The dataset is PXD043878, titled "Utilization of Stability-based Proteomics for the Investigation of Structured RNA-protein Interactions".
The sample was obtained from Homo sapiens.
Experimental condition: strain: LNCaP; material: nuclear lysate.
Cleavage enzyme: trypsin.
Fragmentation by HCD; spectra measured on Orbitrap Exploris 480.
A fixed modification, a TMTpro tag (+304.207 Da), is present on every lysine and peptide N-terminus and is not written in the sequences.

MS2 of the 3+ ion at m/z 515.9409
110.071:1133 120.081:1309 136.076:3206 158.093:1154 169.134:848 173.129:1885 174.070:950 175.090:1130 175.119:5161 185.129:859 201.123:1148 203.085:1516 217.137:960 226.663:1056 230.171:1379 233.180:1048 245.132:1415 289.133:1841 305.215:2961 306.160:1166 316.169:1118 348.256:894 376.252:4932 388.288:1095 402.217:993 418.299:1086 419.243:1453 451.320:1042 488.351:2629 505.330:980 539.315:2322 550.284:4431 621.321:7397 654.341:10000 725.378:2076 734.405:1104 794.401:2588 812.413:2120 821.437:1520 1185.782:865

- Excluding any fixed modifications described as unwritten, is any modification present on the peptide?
  Nope.

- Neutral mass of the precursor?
  It comes to 1544.801 Da, via (m/z − 1.00728) × 3.

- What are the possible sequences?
  AYDASLAMLMR (prob. 0.99)

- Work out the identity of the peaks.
  Y immonium 136.076, y1-NH3 158.093, internal SL-CO 173.129, internal AM-CO 175.090, y1 175.119, internal LA 185.129, internal SL 201.123, internal AM 203.085, internal ML-CO 217.137, internal ML 245.132, y2-NH3 289.133, whole tag 305.215, y2 306.160, internal LAM 316.169, a1 348.256, b1 376.252, y3-NH3 402.217, y3 419.243, b2 539.315, y4 550.284, y5 621.321, b3 654.341, b4 725.378, y6 734.405, b5-H2O 794.401, b5 812.413, y7 821.437

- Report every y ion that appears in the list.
  y1, y2, y3, y4, y5, y6 and y7.

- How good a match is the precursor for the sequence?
  Using the theoretical m/z of 515.9411, one obtains an error of -0.4 ppm.